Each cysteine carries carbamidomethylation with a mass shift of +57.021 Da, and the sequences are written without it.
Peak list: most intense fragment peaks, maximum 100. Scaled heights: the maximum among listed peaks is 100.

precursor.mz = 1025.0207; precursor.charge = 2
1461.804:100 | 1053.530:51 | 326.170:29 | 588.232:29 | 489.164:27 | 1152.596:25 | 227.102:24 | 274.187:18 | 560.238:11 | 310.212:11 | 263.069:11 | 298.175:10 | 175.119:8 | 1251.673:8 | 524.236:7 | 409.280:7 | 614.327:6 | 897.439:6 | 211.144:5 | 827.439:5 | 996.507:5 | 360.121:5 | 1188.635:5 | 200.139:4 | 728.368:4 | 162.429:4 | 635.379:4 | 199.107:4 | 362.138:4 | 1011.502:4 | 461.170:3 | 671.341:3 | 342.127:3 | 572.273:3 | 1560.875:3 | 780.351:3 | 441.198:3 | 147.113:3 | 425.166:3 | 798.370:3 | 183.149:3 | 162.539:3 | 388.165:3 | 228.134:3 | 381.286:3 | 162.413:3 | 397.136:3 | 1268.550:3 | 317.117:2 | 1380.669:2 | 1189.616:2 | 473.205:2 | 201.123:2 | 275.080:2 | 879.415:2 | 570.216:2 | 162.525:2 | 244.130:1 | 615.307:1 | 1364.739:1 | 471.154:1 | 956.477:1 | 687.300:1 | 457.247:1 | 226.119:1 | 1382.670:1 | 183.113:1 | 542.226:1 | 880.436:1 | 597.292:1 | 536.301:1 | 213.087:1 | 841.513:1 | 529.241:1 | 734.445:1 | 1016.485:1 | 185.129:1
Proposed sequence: M[+15.9949]DPEVPLVVPEVNPQDVR
P(correct): 0.99
Modifications: oxidation on M1 | Elemental formula: C89H145N23O30S | Error: +1.0 ppm | Backbone bonds with an ion: 14 of 17 | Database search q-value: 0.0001
Fragment annotation: 175.119 y1, 183.149 internal PL-CO, 199.107 internal PE-CO, 211.144 internal PL, 213.087 internal DP, 226.119 internal PQ, 227.102 internal PE, 263.069 b2, 274.187 y2, 310.212 internal VPL, 326.170 internal PEV, 342.127 internal DPE, 360.121 b3, 409.280 internal VPLV, 425.166 b4-CH4SO, 441.198 internal DPEV, 461.170 a4, 471.154 b4-H2O, 489.164 b4, 524.236 b5-CH4SO, 560.238 a5, 570.216 b5-H2O, 588.232 b5, 597.292 y5-NH3, 614.327 y5, 635.379 internal PEVPLV, 728.368 y6, 780.351 b7-H2O, 798.370 b7, 827.439 y7, 897.439 b8, 956.477 y8, 996.507 b9, 1053.530 y9, 1152.596 y10, 1251.673 y11, 1364.739 y12, 1461.804 y13, 1560.875 y14

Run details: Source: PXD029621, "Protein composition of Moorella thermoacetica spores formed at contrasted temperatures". Biological source: Moorella thermoacetica ATCC 39073. The protease used was trypsin. For these measurements the instrument was Exactive Plus and fragmentation was done by HCD.